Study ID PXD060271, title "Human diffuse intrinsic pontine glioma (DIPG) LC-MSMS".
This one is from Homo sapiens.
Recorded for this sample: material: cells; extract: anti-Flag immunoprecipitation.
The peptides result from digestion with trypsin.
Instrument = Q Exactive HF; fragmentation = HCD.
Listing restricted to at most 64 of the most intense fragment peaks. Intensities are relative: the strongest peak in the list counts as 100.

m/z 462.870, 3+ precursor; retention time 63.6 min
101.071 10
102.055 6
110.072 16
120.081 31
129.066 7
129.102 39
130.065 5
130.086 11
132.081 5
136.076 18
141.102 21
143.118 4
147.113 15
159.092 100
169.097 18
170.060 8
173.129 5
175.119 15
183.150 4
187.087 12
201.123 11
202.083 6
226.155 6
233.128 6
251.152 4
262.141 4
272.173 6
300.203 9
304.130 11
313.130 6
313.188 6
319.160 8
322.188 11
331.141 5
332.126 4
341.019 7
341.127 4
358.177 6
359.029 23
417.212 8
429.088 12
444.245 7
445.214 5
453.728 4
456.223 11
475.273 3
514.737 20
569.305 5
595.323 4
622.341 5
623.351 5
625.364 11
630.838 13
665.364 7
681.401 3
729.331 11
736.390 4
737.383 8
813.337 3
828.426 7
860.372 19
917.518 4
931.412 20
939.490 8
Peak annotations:
ion	m/z
y1	147.113
y2	262.141
y3	319.160
y4	456.223
y5	569.305
y6	729.331
y7	860.372
y8	931.412
y9++	514.737
y1-H2O	129.102
y1-NH3	130.086
b3-H2O	341.127
a3	331.141
imm. H	110.072
imm. W	159.092
Call: DGWPAMC(+57.02)IHGDK
Assignment confidence: 99%
Modifications: carbamidomethylation on C7; Intensity explained: 41%; Neutral mass: 1385.588 Da; Residues whose order the peaks leave open: D1-W3